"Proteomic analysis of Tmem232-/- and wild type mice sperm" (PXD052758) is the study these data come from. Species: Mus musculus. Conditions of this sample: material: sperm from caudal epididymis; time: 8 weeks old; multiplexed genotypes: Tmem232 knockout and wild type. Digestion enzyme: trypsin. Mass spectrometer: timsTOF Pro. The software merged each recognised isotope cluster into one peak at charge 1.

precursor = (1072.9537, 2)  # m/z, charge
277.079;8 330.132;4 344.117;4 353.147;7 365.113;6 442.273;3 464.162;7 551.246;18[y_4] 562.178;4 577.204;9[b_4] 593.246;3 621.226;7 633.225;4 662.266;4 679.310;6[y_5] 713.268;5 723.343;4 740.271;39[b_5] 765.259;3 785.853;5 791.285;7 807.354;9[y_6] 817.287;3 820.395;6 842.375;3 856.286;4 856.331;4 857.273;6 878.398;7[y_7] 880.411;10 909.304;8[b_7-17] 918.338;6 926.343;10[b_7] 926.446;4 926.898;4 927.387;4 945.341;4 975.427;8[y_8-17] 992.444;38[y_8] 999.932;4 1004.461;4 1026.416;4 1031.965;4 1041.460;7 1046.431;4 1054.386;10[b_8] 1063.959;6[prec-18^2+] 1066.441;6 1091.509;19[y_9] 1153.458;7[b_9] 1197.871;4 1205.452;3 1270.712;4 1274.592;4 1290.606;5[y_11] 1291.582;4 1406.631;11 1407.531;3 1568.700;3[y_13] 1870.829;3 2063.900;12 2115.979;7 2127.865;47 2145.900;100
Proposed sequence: M[Oxidation]EWNYDAQVNAQQW[Dioxidation]ADK - 80%
Precursor neutral mass: 2143.893 Da